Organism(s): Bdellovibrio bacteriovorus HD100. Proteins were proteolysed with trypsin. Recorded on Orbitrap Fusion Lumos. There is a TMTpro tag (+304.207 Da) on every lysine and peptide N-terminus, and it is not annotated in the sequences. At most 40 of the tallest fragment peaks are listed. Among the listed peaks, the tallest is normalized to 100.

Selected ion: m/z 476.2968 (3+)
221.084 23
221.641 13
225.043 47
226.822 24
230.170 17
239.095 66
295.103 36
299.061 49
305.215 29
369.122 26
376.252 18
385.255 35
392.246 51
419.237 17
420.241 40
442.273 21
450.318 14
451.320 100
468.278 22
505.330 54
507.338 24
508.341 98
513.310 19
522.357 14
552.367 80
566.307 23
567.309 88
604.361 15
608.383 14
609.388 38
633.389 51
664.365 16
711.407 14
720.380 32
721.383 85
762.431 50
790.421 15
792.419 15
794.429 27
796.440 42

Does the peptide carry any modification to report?
No modifications to list.

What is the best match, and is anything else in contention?
SLQELTK
How sure: 98%

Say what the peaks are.
451.32 -> y1 | 552.37 -> y2 | 392.25 -> b1 | 505.33 -> b2 | 633.39 -> b3 | 762.43 -> b4 | 305.22 -> intact tag

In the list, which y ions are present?
y1 and y2.